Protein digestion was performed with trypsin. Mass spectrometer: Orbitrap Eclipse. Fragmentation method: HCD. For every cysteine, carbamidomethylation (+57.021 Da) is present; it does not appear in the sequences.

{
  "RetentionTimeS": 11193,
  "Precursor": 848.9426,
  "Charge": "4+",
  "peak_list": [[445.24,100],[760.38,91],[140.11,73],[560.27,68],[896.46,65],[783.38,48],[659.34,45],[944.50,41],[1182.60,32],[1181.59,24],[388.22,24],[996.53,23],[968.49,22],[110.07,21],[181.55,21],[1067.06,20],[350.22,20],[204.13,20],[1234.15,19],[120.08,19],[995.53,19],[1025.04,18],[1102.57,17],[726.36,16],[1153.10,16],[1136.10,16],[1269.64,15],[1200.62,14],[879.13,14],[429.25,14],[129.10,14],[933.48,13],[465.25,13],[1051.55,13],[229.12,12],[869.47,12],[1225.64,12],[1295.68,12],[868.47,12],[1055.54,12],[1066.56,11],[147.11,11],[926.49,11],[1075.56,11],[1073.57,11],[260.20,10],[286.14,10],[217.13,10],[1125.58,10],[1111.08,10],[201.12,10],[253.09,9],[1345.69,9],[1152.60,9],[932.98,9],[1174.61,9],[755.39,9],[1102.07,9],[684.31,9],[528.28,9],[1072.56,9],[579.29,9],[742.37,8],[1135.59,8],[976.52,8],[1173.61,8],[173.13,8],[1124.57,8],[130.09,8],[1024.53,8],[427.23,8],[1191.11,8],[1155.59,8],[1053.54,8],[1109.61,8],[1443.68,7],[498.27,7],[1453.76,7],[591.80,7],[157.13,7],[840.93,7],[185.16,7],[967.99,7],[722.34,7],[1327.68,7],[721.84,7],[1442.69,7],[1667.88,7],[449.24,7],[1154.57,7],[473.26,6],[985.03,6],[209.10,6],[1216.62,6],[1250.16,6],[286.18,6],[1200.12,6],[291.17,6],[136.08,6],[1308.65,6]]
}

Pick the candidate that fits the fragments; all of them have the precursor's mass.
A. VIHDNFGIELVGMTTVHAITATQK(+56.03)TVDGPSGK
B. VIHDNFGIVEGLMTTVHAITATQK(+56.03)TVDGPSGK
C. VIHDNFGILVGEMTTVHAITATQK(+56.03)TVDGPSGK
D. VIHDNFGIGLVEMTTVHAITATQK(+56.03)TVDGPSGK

B: VIHDNFGIVEGLMTTVHAITATQK(+56.03)TVDGPSGK. A count of matched b and y ions gives 21 for A, 25 for B, 21 for C and 22 for D.

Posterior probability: 90%
Fragment annotation: 110.07 = imm(H) | 120.08 = imm(F) | 129.10 = y1-H2O | 130.09 = y1-NH3 | 147.11 = y1 | 173.13 = internal TV-CO | 185.16 = a2 | 201.12 = internal TV | 204.13 = y2 | 209.10 = internal HA | 229.12 = internal VE | 253.09 = internal HD | 286.14 = internal VEG | 286.18 = internal K(+56.03)T | 291.17 = y3 | 350.22 = b3 | 388.22 = y4 | 427.23 = y5-H2O | 445.24 = y5 | 449.24 = y13^3 | 465.25 = b4 | 498.27 = b9^2 | 560.27 = y6 | 579.29 = b5 | 659.34 = y7 | 726.36 = b6 | 742.37 = y8-H2O | 760.38 = y8 | 783.38 = b7 | 868.47 = a8 | 869.47 = a8 isotope | 896.46 = b8 | 926.49 = y9-H2O | 944.50 = y9 | 967.99 = b18^2 | 995.53 = b9 | 996.53 = b9 isotope | 1024.53 = b19^2 | 1025.04 = b19^2 isotope | 1055.54 = y10-NH3 | 1066.56 = b20-NH3^2 | 1067.06 = b20-NH3^2 isotope | 1072.56 = y10 | 1073.57 = y10 isotope | 1102.07 = b21-NH3^2 | 1102.57 = b21-NH3^2 isotope | 1124.57 = b10 | 1125.58 = b10 isotope | 1152.60 = b22-NH3^2 | 1153.10 = b22-NH3^2 isotope | 1173.61 = y11 | 1174.61 = y11 isotope | 1181.59 = b11 | 1182.60 = b11 isotope | 1191.11 = y23-NH3^2 | 1216.62 = b23-NH3^2 | 1327.68 = y13-H2O | 1345.69 = y13